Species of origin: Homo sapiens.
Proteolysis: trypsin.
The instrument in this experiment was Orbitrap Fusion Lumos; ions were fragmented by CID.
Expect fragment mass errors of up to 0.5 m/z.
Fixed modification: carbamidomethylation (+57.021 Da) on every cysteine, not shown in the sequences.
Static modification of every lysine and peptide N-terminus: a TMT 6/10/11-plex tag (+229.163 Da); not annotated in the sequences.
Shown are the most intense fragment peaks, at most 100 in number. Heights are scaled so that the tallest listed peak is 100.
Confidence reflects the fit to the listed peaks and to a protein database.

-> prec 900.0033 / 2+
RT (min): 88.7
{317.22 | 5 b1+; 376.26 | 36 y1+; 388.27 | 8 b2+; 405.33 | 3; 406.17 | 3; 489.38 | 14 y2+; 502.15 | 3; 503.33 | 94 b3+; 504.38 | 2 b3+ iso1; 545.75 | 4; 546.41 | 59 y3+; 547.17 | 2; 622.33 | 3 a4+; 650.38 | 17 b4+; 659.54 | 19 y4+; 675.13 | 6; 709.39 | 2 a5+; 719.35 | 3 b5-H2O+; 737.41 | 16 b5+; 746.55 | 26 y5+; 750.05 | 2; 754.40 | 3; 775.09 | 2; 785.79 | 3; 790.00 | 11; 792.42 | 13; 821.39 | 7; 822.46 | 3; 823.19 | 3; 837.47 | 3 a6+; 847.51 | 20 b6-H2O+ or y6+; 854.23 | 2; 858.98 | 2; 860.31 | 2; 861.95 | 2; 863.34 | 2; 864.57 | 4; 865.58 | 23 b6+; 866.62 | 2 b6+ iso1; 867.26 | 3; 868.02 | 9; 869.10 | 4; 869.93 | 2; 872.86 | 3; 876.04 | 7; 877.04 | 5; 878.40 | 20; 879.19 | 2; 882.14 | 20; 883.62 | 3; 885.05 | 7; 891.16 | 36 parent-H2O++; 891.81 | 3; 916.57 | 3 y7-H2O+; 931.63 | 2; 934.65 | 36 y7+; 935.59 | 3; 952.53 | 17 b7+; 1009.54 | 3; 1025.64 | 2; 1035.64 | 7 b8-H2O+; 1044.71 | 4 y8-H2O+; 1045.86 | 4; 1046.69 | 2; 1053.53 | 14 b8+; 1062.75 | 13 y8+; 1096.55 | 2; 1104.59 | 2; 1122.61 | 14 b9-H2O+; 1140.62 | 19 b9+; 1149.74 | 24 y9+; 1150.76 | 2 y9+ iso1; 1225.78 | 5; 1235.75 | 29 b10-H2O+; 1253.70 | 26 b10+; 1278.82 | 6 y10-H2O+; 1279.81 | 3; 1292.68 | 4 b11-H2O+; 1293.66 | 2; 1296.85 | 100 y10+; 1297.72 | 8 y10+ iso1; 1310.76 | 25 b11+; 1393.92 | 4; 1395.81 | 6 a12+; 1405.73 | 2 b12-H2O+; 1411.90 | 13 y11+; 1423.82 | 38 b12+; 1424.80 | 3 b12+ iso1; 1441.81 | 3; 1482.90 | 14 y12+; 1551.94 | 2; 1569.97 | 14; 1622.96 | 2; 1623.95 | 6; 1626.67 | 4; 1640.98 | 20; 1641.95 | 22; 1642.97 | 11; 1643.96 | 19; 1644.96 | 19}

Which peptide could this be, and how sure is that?
* SADFSQSTSIGIK: confident